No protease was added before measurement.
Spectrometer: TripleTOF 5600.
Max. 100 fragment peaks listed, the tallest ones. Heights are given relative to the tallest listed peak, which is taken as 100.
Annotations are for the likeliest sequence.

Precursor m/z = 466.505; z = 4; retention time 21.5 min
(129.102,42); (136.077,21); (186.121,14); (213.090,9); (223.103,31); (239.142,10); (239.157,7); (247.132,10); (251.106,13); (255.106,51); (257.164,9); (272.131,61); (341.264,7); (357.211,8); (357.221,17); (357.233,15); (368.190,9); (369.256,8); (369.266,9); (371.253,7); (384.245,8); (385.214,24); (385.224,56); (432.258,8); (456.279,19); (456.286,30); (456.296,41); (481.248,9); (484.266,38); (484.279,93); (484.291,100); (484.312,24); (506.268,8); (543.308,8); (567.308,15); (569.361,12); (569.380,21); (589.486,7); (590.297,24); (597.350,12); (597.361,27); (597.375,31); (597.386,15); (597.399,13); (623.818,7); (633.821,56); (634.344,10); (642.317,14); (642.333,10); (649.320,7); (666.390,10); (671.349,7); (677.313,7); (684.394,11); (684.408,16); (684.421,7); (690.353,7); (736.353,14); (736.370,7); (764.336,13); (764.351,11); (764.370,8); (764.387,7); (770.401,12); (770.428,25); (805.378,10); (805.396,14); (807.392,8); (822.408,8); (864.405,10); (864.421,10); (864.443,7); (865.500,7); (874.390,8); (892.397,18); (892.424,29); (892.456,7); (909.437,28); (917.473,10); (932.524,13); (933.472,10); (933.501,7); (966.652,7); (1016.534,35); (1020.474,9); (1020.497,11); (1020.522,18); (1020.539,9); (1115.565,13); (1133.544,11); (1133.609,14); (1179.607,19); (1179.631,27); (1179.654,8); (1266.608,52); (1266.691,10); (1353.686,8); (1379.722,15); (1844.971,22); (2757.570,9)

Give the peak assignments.
m/z 247.132: y2 +LD
m/z 917.473: y8
m/z 1016.534: y9 +V
m/z 1179.607: y10 +Y
m/z 590.297: y10^2+
m/z 1266.608: y11 +S
m/z 633.821: y11^2+
m/z 1379.722: y12 +L
m/z 690.353: y12^2+
m/z 272.131: b2 +DR
m/z 385.224: b3 +L
m/z 484.291: b4 +V
m/z 597.375: b5 +L
m/z 684.408: b6 +S
m/z 865.500: b15^2+
m/z 357.211: y3-18
m/z 255.106: b2-17
m/z 368.190: b3-17
m/z 666.390: b6-18
m/z 543.308: b9-17^2+
m/z 736.370: b13-17^2+
m/z 357.221: a3
m/z 456.296: a4
m/z 569.380: a5
m/z 257.164: int. AGK
m/z 136.077: imm. Y

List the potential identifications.
DRLVLSYVREEAGKLD
How sure: almost certain, 99%
Other candidates: n/a